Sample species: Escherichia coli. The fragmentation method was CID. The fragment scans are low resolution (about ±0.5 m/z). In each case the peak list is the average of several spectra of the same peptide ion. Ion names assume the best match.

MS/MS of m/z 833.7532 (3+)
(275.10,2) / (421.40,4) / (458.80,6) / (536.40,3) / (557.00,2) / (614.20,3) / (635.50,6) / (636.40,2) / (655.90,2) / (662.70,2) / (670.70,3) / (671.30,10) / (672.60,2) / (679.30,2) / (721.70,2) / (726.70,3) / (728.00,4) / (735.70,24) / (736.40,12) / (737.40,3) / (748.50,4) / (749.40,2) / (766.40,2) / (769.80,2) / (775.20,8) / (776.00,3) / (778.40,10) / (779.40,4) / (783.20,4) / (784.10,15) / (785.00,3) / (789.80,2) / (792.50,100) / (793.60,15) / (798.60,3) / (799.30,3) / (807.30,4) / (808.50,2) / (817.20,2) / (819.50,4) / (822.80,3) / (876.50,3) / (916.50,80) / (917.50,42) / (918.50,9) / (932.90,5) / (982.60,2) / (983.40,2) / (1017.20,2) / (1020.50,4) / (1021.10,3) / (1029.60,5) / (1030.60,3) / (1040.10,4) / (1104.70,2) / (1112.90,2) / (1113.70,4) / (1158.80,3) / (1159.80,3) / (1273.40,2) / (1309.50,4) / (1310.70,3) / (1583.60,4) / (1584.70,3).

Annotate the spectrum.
[(421.40, "y3"), (536.40, "y4"), (635.50, "y5"), (748.50, "y6"), (819.50, "y7"), (916.50, "y8"), (458.80, "y8²⁺"), (1029.60, "y9"), (1158.80, "y10"), (1020.50, "y18²⁺"), (275.10, "b2"), (807.30, "b7"), (671.30, "b12²⁺"), (735.70, "b13²⁺"), (1583.60, "b14"), (792.50, "b14²⁺"), (932.90, "b17²⁺"), (982.60, "b18²⁺"), (1040.10, "b19²⁺"), (636.40, "y5 iso1"), (749.40, "y6 iso1"), (917.50, "y8 iso1"), (1030.60, "y9 iso1"), (1584.70, "b14 iso1")]

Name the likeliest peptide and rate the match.
NC[Carbamidomethyl]GKPLHSAFNDEIPAIVDVFR [very strong, 99%]

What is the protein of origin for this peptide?
Gamma-aminobutyraldehyde dehydrogenase (patD, P77674), residues 88 to 109.

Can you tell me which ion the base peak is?
Ion b14²⁺ is the peak at m/z 792.50: the first 14 residues (NCGKPLHSAFNDEI), charge 2+.

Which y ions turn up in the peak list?
y3, y4, y5, y6, y7, y8, y9, y10 and y18.